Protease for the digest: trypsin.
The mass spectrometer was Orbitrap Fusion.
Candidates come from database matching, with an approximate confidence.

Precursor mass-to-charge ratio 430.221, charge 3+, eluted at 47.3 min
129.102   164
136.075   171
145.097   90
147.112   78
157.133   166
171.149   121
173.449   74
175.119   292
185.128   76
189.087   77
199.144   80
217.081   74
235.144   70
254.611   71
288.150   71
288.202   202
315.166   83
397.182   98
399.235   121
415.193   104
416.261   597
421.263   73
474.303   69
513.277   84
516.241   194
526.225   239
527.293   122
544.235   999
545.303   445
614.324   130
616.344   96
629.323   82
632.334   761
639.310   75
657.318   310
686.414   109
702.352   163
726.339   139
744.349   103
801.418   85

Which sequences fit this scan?
* EREELSEQIR - confident, 99%

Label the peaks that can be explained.
175.12 y1 +R; 288.20 y2 +I; 416.26 y3 +Q; 545.30 y4 +E; 632.33 y5 +S; 415.19 b3 +ERE; 544.24 b4 +E; 657.32 b5 +L; 744.35 b6 +S; 399.24 y3-NH3; 527.29 y4-H2O; 614.32 y5-H2O; 397.18 b3-H2O; 526.23 b4-H2O; 639.31 b5-H2O; 726.34 b6-H2O; 516.24 a4; 629.32 a5; 189.09 int. SE-CO; 217.08 int. SE

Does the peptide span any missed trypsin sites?
1 in total, after R2.

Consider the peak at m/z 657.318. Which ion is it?
The peak at m/z 657.318 comes from b5, that is, the first 5 residues (EREEL), charge 1+.